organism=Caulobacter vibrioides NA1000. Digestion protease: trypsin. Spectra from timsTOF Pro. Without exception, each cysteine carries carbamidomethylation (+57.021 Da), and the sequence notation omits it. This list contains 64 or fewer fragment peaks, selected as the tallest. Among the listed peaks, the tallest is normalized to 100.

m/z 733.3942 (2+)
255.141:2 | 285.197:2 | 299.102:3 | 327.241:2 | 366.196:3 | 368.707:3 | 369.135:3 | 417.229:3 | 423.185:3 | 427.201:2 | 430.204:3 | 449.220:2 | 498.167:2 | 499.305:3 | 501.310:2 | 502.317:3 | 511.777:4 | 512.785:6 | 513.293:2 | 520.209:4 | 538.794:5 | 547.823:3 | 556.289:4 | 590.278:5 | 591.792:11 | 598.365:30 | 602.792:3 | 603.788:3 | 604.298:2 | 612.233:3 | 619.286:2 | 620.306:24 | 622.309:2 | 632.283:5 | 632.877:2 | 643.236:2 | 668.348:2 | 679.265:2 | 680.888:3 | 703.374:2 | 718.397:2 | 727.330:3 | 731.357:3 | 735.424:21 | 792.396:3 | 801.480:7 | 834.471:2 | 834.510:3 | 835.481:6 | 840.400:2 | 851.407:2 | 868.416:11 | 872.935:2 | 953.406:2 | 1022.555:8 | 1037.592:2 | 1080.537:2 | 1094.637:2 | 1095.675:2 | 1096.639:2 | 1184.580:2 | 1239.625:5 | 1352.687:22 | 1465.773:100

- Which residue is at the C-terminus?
  Residue: arginine (R).

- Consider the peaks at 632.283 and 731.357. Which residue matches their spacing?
  Gap: 99.074 | Match: valine (V) | Residue mass: 99.068

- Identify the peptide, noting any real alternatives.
  #1 ILGCGMVHPNVLR (0.99)

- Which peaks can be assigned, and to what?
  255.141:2 [n/a] | 285.197:2 [n/a] | 299.102:3 [n/a] | 327.241:2 [n/a] | 366.196:3 [n/a] | 368.707:3 [n/a] | 369.135:3 [n/a] | 417.229:3 [n/a] | 423.185:3 [n/a] | 427.201:2 [n/a] | 430.204:3 [n/a] | 449.220:2 [n/a] | 498.167:2 [n/a] | 499.305:3 [n/a] | 501.310:2 [y4] | 502.317:3 [n/a] | 511.777:4 [y9++] | 512.785:6 [n/a] | 513.293:2 [n/a] | 520.209:4 [n/a] | 538.794:5 [n/a] | 547.823:3 [n/a] | 556.289:4 [n/a] | 590.278:5 [n/a] | 591.792:11 [y10++] | 598.365:30 [y5] | 602.792:3 [n/a] | 603.788:3 [n/a] | 604.298:2 [n/a] | 612.233:3 [n/a] | 619.286:2 [n/a] | 620.306:24 [y11++] | 622.309:2 [n/a] | 632.283:5 [b6] | 632.877:2 [n/a] | 643.236:2 [n/a] | 668.348:2 [n/a] | 679.265:2 [n/a] | 680.888:3 [n/a] | 703.374:2 [n/a] | 718.397:2 [y6-NH3] | 727.330:3 [n/a] | 731.357:3 [b7] | 735.424:21 [y6] | 792.396:3 [n/a] | 801.480:7 [n/a] | 834.471:2 [n/a] | 834.510:3 [n/a] | 835.481:6 [n/a] | 840.400:2 [n/a] | 851.407:2 [n/a] | 868.416:11 [b8] | 872.935:2 [n/a] | 953.406:2 [n/a] | 1022.555:8 [y9] | 1037.592:2 [n/a] | 1080.537:2 [n/a] | 1094.637:2 [n/a] | 1095.675:2 [n/a] | 1096.639:2 [n/a] | 1184.580:2 [n/a] | 1239.625:5 [n/a] | 1352.687:22 [y12] | 1465.773:100 [precursor]